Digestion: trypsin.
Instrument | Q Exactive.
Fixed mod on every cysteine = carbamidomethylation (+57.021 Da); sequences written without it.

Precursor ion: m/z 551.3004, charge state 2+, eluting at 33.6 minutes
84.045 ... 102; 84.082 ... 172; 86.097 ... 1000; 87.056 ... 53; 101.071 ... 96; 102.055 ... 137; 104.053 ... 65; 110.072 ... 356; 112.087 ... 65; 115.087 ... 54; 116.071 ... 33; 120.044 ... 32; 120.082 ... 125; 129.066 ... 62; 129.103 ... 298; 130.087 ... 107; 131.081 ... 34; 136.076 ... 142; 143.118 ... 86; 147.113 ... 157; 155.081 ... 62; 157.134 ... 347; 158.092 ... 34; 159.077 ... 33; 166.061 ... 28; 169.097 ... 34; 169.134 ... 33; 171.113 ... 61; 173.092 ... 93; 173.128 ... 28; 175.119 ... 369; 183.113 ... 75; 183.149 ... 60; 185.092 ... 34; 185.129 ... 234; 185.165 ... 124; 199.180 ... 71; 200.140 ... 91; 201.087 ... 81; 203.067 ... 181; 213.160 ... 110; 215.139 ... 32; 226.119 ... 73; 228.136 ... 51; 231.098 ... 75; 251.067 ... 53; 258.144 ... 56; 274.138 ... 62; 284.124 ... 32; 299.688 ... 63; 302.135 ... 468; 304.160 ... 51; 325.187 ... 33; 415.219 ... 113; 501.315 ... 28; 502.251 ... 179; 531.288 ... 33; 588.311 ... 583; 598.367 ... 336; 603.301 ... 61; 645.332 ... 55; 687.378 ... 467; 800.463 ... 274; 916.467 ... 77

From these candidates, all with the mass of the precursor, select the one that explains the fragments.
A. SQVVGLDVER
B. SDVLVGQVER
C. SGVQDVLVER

B: SDVLVGQVER. Series b and y, matched ions: 2 for A, 9 for B and 2 for C.

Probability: 99%
Matched peaks: 84.05 [imm. E-H2O], 86.10 [imm. L/I], 101.07 [imm. Q], 102.06 [imm. E], 112.09 [imm. R-NH3], 158.09 [y1-NH3], 175.12 [y1], 185.17 [int. VL-CO], 200.14 [int. QV-CO], 203.07 [b2], 213.16 [int. VL], 228.14 [int. QV], 274.14 [a3], 284.12 [b3-H2O], 302.14 [b3], 304.16 [y2], 415.22 [b4], 531.29 [y4], 588.31 [y5], 687.38 [y6], 800.46 [y7]